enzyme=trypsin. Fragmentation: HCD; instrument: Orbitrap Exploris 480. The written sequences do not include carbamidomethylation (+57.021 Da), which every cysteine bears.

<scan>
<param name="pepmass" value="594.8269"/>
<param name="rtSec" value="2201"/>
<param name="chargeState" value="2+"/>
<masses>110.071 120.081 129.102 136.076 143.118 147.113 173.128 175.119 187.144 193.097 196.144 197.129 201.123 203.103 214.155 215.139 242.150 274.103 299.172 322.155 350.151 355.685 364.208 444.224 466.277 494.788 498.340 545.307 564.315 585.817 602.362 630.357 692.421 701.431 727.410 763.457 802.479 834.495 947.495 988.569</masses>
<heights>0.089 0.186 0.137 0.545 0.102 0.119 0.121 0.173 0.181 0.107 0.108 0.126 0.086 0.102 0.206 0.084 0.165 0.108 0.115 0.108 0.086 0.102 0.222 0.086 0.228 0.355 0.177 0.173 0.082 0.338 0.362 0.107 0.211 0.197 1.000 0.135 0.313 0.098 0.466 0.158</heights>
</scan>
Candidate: QLGYPGAVLRD
Match confidence: very likely, 85%
Other possibilities: nothing close
Modified residues: none
Error: +7.9 ppm
Backbone bonds with an ion: 4 of 10
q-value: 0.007
Neutral mass: 1187.639 Da
Stretches of unproven order: Q1-L2, G6-D11
Ion assignments: [(136.076, "imm(Y)"), (214.155, "a2"), (242.150, "b2"), (299.172, "b3"), (364.208, "y7++"), (444.224, "b4-H2O"), (585.817, "precursor-H2O++"), (630.357, "y6"), (727.410, "y7"), (947.495, "y9")]